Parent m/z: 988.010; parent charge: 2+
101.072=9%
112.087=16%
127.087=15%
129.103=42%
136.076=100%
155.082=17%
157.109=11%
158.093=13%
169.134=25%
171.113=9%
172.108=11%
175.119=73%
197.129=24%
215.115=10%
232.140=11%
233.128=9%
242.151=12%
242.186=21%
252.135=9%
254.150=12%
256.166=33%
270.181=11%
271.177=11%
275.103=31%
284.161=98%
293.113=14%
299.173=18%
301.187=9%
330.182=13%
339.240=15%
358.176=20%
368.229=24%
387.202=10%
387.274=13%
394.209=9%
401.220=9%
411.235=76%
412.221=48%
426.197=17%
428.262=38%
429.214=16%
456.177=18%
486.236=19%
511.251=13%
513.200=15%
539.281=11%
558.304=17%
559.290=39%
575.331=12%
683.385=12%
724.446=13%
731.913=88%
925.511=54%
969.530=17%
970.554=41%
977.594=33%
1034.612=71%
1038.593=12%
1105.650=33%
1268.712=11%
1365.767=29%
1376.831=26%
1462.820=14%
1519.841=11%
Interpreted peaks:
y1 +R	175.119
y3 +IV	387.274
y6 +THV	724.446
y9 +PGV	977.594
y10 +G	1034.612
y11 +A	1105.650
y12 +Y	1268.712
y13 +P	1365.767
y13++	683.385
y14 +P	1462.820
y14++	731.913
y15 +G	1519.841
b2 +[Acetyl]-SY	293.113
b3 +Y	456.177
b4 +G	513.200
y1-H2O	157.109
y1-NH3	158.093
b2-H2O	275.103
GPP internal	252.135
PGV internal	254.150
PPY internal	358.176
PPYA internal	429.214
PPYAG internal	486.236
R-NH3 immonium	112.087
Y immonium	136.076
Peptide: [Acetyl]-SYYGPPYAGPGVTHVIVR
Assignment confidence: 99%
Elemental formula: C93H135N23O25 | Calculated mass: 1973.9999 Da | Observed mass: 1974.005 Da

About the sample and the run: The biological source of the sample is Homo sapiens. The sample: run type: fraction series; material: post-mortem brain tissue; clinical group: dementia; fraction: ERLIC fraction 04. Digestion enzyme: trypsin. Fragmentation by HCD.